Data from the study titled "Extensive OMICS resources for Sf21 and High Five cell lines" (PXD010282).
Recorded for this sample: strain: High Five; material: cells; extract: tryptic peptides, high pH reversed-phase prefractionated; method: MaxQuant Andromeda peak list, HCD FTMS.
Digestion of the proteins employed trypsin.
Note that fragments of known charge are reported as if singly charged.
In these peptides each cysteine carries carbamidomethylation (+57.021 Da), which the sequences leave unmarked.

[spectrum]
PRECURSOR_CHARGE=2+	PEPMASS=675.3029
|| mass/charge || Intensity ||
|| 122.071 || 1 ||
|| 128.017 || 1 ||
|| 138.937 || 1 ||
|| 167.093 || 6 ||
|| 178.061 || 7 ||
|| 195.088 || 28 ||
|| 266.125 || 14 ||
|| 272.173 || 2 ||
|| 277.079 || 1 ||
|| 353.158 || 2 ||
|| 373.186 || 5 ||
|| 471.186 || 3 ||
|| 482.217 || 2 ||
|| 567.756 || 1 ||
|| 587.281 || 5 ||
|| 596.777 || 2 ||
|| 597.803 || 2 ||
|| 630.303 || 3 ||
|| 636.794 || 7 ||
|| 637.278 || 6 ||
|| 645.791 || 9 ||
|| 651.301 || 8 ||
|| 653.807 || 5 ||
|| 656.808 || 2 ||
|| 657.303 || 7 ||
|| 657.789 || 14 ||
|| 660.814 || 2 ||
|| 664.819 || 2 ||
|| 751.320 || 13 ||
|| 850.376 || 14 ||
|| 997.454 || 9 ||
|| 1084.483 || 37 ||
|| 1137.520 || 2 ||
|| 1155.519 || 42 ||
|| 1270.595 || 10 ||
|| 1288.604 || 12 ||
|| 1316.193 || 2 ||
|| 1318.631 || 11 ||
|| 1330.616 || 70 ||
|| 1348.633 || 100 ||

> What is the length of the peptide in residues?
13 residues long.

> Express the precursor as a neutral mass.
It is 1348.591 Da, since (m/z − 1.00728) × 2 gives that value.

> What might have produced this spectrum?
GHASFVNSCSGAR (0.99)

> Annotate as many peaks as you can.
{"y6": 637.28, "y7": 751.32, "y8": 850.38, "y9": 997.45, "y10": 1084.48, "y11": 1155.52, "b2": 195.09, "b3": 266.13, "b4": 353.16, "y4-NH3": 373.19, "y11-H2O": 1137.52, "b5-H2O": 482.22, "a2": 167.09}

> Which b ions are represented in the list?
b2, b3 and b4.